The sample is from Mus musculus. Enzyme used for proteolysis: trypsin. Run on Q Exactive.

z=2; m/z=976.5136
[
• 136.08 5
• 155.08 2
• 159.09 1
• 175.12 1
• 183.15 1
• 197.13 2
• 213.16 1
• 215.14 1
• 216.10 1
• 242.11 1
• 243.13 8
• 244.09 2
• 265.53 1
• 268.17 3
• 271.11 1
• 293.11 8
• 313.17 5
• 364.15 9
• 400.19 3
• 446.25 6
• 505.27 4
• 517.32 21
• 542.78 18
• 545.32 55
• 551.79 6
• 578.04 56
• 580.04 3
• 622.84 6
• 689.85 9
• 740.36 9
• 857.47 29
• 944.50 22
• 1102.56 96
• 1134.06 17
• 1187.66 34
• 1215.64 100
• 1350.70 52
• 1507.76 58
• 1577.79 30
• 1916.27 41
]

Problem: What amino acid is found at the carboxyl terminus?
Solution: Leucine or isoleucine (L/I)

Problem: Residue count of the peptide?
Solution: The peptide has 19 residues.

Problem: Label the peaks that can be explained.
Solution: y16 = 1577.79, b4 = 446.25, b5 +V = 545.32, b9 = 857.47, b10 +S = 944.50, b12 +TG = 1102.56, b12^2+ = 551.79, b13 +I = 1215.64, b14^2+ +Y = 689.85, b15 +E = 1507.76, y2-H2O = 243.13, b12-H2O^2+ = 542.78, a5 = 517.32, a13 = 1187.66, VP internal = 197.13, SGA internal = 216.10, PSG internal = 242.11, AVP internal = 268.17, YE internal = 293.11, YEA internal = 364.15, PSGAS internal = 400.19, imm(Y) = 136.08

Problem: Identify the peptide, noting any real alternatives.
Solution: FRAAVPSGASTGIYEALEL (0.99)

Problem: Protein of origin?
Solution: Gamma-enolase (Eno2, P17183), residues 31 to 49; it is shared, with other genes numbering 3.

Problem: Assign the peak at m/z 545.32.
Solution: The annotation at m/z 545.32 is b5, which stands for the first 5 residues (FRAAV), charge 1+.